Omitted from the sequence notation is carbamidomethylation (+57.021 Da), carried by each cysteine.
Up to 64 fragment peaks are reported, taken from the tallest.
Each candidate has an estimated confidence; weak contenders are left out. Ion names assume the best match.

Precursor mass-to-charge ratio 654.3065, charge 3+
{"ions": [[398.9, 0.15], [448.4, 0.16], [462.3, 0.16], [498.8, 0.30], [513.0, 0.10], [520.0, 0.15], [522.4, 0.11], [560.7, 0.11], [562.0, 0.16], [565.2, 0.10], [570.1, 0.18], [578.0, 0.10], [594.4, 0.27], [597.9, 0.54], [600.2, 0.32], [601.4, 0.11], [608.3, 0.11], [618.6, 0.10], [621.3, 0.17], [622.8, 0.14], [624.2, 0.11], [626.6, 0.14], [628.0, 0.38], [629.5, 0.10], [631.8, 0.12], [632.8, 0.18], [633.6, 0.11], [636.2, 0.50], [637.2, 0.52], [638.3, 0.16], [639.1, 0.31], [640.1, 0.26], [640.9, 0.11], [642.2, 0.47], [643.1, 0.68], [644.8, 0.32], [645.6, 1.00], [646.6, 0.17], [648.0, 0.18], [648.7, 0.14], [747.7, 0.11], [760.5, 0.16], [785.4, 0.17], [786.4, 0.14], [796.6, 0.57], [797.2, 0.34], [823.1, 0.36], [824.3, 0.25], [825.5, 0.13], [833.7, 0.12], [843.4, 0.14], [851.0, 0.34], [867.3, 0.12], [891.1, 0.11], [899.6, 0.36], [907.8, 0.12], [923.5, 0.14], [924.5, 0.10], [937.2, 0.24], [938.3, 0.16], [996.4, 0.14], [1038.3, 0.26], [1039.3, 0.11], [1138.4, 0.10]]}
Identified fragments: no assignments
Peptide matches: no reliable match
Measured neutral mass: 1959.898 Da

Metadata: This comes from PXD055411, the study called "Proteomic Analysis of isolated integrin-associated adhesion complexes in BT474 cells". Origin (species): Homo sapiens. Experimental condition: strain: BT474; material: isolated integrin-associated adhesion complexes. Which instrument? LTQ FT. Fragment masses are of low resolution, good to about 0.5 m/z.